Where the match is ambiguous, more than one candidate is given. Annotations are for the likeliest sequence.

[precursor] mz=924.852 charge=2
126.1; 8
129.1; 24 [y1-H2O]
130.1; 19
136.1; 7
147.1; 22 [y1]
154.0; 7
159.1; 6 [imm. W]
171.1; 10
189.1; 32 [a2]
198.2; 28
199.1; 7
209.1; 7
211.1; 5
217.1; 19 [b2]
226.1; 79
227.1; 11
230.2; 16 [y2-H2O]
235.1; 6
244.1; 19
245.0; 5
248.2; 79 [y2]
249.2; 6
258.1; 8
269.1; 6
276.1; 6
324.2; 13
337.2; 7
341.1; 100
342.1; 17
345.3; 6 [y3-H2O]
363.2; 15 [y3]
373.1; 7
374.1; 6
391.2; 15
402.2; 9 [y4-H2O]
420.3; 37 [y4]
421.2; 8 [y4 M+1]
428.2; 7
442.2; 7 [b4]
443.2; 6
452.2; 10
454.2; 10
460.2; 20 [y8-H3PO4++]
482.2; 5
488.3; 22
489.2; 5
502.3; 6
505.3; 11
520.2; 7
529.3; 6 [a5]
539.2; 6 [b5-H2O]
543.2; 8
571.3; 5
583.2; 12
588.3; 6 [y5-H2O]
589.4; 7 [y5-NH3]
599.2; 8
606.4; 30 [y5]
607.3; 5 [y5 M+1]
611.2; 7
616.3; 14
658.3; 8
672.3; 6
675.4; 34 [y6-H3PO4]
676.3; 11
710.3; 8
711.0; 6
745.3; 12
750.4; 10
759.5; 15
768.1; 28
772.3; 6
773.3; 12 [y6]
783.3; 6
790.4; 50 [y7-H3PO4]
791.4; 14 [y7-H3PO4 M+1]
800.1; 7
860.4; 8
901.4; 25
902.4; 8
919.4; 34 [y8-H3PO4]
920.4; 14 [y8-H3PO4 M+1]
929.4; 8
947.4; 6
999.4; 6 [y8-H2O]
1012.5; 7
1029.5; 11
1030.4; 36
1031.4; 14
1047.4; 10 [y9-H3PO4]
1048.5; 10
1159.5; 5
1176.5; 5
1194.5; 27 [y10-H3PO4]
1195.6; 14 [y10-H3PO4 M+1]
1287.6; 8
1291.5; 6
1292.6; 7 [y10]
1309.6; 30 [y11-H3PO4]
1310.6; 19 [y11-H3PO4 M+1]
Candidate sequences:
1. SEPQDFQEDS[Phospho]WGDTK: confident, 99%
Elemental formula: C75H106N19O34P
Calculated mass: 1847.6887 Da
Matched intensity: 43%
Bond coverage: 9 of 14
From protein: Microtubule-associated protein 1A (Map1a, Q9QYR6)
Protein positions: 1014-1028
Measured neutral mass: 1847.689 Da

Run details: The analysed material came from Mus musculus. Which instrument? Orbitrap Fusion Lumos. Low-resolution MS/MS; allow 0.5 m/z on fragment masses.